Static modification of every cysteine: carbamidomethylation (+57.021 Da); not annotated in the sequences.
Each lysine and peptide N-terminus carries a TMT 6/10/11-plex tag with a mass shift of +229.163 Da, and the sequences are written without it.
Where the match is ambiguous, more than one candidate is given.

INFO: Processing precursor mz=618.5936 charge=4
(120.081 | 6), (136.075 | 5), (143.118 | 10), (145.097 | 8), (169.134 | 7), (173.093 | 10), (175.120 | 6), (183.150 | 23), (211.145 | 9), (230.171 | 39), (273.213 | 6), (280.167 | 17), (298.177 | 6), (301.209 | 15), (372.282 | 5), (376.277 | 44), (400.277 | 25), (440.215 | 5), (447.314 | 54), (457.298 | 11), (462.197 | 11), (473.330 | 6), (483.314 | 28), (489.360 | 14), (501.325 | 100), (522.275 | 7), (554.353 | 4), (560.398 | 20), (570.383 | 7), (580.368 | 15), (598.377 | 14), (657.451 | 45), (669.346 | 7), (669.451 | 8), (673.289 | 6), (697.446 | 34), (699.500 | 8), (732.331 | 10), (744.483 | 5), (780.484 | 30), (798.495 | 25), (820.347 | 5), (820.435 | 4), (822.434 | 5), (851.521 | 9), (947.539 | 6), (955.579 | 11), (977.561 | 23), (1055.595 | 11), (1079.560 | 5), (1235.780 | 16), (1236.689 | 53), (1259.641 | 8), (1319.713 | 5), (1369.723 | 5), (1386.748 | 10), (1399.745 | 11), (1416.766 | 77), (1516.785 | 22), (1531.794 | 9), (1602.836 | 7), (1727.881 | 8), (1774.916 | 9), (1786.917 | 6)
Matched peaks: y1 at 376.277, y2 at 447.314, y3 at 560.398, y4 at 657.451, y5 at 744.483, y7 at 955.579, y10 at 1319.713, y11 at 1416.766, y12 at 1531.794, y13 at 1602.836, y15 at 1774.916, b1 at 301.209, b2 at 400.277, b3 at 501.325, b4 at 598.377, b5 at 697.446, b6 at 798.495, b9 at 1055.595, b13 at 1516.785, b15 at 1727.881, y11-NH3 at 1399.745, b3-H2O at 483.314, b4-H2O at 580.368, b6-H2O at 780.484, b7-H2O at 851.521, a1 at 273.213, a2 at 372.282, a3 at 473.330, a4 at 570.383, a5 at 669.451, internal TA-CO at 145.097, internal TA at 173.093, internal PL-CO at 183.150, internal PL at 211.145, internal VTP-H2O at 280.167, internal VTP at 298.177, internal DPLN at 440.215, internal PLND(+21.98) at 462.197, internal PLND(+21.98)PN at 673.289, whole tag at 230.171
Possible peptides:
1. AVTPVTAADPLNDPNSPLAK plus a sodium ion in place of a proton (+21.982 Da), site not determined 0.90
Species: Cupriavidus necator
Observed mass: 2470.345 Da

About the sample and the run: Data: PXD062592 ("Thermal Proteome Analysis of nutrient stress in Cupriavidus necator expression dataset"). Source organism: Cupriavidus necator H16. Sample conditions: strain: H16; material: cells. Proteins were subjected to digestion with trypsin. The instrument was Q Exactive. Multiply charged fragments may be listed at their singly charged m/z, since the data were charge-deconvoluted.